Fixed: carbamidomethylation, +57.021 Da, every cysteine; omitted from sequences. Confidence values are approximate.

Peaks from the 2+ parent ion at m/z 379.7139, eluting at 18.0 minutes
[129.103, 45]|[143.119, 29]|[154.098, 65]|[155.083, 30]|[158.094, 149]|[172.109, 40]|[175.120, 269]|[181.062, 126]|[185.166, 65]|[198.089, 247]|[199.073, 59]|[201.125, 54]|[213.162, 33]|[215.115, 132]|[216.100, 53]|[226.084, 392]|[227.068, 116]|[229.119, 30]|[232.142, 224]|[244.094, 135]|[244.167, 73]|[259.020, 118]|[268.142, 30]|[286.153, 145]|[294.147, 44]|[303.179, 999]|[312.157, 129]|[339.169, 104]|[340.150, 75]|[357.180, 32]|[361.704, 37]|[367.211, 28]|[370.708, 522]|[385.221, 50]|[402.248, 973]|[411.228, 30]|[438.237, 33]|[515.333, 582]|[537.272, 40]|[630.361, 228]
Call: QDIVAGR (0.99)
Calculated monoisotopic mass: 757.4083 Da
Bond coverage: 6 of 6
Protein match: Protein 4.1 (EPB41, P11171)
Location: 311-317
Precursor neutral mass: 757.413 Da
Residues whose order the peaks leave open: none
Peak annotations:
y_3 303.179
y_4 402.248
y_5 515.333
precursor-H2O++ 370.708
b_2-H2O 226.084
y_1 175.120
y_6 630.361
y_2 232.142
y_1-NH3 158.094
y_3-NH3 286.153
b_2 244.094
y_2-NH3 215.115
b_2-NH3 227.068
b_3-H2O 339.169
b_3-NH3 340.150
IV-CO internal 185.166
DI-CO internal 201.125
a_2 216.100
y_4-NH3 385.221
b_4-H2O 438.237
IV internal 213.162
b_3 357.180
DI internal 229.119

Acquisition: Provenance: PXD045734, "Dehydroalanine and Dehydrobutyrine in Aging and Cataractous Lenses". Species sampled: Homo sapiens. Conditions of this sample: material: lens fiber cells; extract: urea-insoluble fraction. Peptides were generated by digestion with trypsin. Note that the data were acquired on Q Exactive with HCD fragmentation.